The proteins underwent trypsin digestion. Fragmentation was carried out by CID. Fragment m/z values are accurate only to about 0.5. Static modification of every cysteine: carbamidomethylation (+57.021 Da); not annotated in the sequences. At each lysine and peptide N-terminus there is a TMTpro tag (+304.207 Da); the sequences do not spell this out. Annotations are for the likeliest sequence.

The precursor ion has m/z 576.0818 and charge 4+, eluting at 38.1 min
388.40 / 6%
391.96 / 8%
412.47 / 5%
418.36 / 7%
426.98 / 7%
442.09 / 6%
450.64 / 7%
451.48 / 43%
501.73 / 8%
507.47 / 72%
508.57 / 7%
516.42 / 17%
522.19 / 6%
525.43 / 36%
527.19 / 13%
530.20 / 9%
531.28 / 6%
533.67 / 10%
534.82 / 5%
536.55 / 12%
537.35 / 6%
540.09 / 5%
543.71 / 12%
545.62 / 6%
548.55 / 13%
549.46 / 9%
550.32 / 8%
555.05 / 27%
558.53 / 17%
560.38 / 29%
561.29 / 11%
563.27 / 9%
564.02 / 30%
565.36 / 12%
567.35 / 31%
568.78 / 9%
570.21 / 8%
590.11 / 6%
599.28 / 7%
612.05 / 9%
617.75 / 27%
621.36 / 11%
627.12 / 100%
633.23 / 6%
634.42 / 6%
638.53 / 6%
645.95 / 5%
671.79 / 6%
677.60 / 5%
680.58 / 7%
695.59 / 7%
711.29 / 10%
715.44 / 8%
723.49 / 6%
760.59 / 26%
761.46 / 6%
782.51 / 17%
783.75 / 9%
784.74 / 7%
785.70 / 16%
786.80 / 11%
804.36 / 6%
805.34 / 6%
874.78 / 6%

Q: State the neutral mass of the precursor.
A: Evaluating 4 × (m/z − 1.00728) gives 2300.298 Da.

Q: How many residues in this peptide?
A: 13 amino acid residues.

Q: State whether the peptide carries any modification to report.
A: No.

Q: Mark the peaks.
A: 391.96 y4++; 451.48 y1; 507.47 b2; 508.57 b2 M+1; 525.43 y7++; 627.12 b6++; 711.29 b8++; 723.49 b4; 760.59 b9++; 782.51 y4

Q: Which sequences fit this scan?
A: AMDTPKPAVSDEK
Confidence in the match: 0.95

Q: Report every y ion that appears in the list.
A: y1, y4 and y7.